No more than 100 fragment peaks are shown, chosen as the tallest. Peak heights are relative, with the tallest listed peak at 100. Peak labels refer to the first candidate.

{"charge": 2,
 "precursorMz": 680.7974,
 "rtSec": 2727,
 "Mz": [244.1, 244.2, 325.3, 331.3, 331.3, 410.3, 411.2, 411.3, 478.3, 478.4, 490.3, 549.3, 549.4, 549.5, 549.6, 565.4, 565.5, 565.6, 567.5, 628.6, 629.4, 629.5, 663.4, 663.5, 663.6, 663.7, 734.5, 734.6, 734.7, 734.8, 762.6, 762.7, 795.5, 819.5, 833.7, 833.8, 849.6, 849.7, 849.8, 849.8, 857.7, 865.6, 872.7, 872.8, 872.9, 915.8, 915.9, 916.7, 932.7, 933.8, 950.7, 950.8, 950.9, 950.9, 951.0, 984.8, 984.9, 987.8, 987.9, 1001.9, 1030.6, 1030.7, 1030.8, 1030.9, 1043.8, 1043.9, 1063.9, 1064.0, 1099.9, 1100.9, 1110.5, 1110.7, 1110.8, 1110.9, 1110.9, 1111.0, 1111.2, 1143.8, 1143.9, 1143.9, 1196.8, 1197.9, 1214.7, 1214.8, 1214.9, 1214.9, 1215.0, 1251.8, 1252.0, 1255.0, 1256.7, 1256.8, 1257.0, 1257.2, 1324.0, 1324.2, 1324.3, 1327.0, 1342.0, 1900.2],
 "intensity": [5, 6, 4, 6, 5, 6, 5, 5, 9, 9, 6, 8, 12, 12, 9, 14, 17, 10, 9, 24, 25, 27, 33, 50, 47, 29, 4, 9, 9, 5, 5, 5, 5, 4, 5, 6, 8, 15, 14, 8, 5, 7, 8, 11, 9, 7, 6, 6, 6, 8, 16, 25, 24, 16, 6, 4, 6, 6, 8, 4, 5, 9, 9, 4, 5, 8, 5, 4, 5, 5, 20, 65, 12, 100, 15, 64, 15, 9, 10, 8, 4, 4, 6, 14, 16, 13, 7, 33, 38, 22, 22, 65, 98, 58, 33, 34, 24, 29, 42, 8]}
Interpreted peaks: 1110.9 y10; 950.8 y9; 628.6 y11-H2O^2; 1214.9 b11; 849.7 y8; 549.4 y5; 1143.9 b10; 1030.8 b9; 478.4 y4; 734.7 y7; 933.8 y9-NH3; 865.6 b8-H2O; 932.7 y9-H2O; 331.3 y3; 795.5 b7-NH3; 1197.9 b11-NH3; 1196.8 b11-H2O
Ranking:
  SYC[Carbamidomethyl]TDNAAM[Oxidation]IAK (confidence 90%)
Mods: carbamidomethylation on C3 and oxidation on M9
Theoretical neutral mass: 1359.5799 Da
Share of listed intensity explained: 16%
Backbone bonds with an ion: 9 of 11
Source protein: tRNA N6-adenosine threonylcarbamoyltransferase (tsaD, A0AAE2EIN6)
Measured neutral mass: 1359.580 Da

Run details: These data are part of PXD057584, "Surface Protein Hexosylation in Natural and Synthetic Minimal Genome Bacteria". The study's record names Mycoplasmoides genitalium G37 and Mycoplasma mycoides subsp. capri str. GM12. Sample conditions: strain: JCVI-Syn3A; material: membrane-enriched cell fraction; genotype: synthetic minimal genome; medium: SP4 medium with 3 mg/mL maltose; time: stationary phase; extract: trypsin/Lys-C digest, C18 cleanup. Enzyme used for proteolysis: trypsin. Measured on LTQ Orbitrap Velos Pro. MS2 resolution: low (0.5 m/z tolerance).